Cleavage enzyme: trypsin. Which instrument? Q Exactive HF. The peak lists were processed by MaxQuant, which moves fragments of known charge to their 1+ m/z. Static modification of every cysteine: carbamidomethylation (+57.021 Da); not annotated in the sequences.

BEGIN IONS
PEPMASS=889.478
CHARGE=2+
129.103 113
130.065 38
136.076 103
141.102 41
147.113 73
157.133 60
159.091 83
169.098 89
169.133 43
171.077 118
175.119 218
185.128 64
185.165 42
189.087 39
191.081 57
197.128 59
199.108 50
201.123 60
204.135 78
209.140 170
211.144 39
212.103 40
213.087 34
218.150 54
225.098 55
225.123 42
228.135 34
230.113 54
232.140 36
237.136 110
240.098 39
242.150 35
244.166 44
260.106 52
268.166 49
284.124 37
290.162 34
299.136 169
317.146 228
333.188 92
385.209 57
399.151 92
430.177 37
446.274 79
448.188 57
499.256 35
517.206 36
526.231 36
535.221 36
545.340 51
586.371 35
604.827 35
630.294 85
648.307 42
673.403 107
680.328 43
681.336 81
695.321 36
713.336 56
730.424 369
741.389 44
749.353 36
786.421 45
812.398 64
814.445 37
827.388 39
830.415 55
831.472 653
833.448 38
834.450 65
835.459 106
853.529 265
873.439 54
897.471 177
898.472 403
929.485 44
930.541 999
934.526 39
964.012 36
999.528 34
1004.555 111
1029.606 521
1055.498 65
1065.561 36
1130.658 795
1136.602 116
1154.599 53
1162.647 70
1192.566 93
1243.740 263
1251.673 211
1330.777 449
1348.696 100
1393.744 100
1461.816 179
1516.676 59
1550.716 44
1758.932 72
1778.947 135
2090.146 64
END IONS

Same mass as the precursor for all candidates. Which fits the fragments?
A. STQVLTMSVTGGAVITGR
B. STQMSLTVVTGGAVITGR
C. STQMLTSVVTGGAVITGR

The peptide is STQMSLTVVTGGAVITGR (B). Matching the b and y ions to the spectrum gives 12 for A, 20 for B and 16 for C.

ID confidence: 99%
Identified fragments: b2-H2O = 171.08, y1 = 175.12, b2 = 189.09, int(SL) = 201.12, int(TQ-H2O) = 212.10, int(GAV) = 228.14, int(TQ) = 230.11, y2 = 232.14, int(QM) = 260.11, b3-H2O = 299.14, b3 = 317.15, y3 = 333.19, b4-H2O = 430.18, y4 = 446.27, b4 = 448.19, b5-H2O = 517.21, b5 = 535.22, y5 = 545.34, b6-H2O = 630.29, b6 = 648.31, y7 = 673.40, y8 = 730.42, b7 = 749.35, y9-NH3 = 814.45, b8-H2O = 830.42, y9 = 831.47, b9-H2O = 929.49, y10 = 930.54, y11 = 1029.61, y12 = 1130.66, y13 = 1243.74, y14 = 1330.78, y15 = 1461.82